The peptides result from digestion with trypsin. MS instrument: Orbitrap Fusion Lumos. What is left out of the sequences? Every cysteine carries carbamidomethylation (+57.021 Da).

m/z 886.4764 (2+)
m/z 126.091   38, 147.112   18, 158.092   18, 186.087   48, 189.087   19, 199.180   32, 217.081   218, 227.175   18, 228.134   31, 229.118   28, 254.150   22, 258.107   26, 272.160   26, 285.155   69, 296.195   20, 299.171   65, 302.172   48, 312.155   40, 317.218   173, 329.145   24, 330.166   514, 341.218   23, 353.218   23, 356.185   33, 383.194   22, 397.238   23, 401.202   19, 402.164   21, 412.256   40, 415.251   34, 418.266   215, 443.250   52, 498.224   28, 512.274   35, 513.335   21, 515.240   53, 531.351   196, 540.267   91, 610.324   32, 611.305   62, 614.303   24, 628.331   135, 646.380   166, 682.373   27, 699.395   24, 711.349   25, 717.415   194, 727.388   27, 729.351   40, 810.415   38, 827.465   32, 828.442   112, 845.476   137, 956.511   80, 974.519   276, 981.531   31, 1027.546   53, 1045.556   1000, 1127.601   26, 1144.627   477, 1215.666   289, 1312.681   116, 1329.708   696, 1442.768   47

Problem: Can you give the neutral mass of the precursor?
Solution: It comes to 1770.938 Da, via (m/z − 1.00728) × 2.

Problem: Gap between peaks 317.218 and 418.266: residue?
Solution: For a gap of 101.048, the match is threonine (T), with residue mass 101.048.

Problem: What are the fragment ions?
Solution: y9 (1045.556) | y12 (1329.708) | b3 (330.166) | y10 (1144.627) | y11 (1215.666) | y8 (974.519) | b2 (217.081) | y3 (418.266) | y4 (531.351) | y6 (717.415) | y2 (317.218) | y5 (646.380) | y7 (845.476) | b6 (628.331) | y12-NH3 (1312.681) | y7-NH3 (828.442) | b5-NH3 (540.267) | y8-H2O (956.511) | NAV internal (285.155) | INA internal (299.171) | b6-NH3 (611.305) | y9-H2O (1027.546) | b4 (443.250) | a3 (302.172) | NA internal (186.087) | y13 (1442.768) | LINA internal (412.256) | b3-H2O (312.155) | K(ac)-NH3 immonium (126.091) | LI-CO internal (199.180) | b6-H2O (610.324) | y7-H2O (827.465) | IN internal (228.134) | DL internal (229.118) | b7 (727.388) | y10-NH3 (1127.601) | TK(+42.01) internal (272.160) | EQ internal (258.107) | y6-H2O (699.395) | AEQ internal (329.145) | LIN internal (341.218) | TK(+42.01)-H2O internal (254.150) | y4-H2O (513.335) | a2 (189.087) | ADLT internal (401.202) | NA-CO internal (158.092) | y1 (147.112) | LI internal (227.175)

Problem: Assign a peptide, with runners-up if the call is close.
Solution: TDLINAVAEQADLTK(+42.01)K
P(correct): 90%
Close rivals: none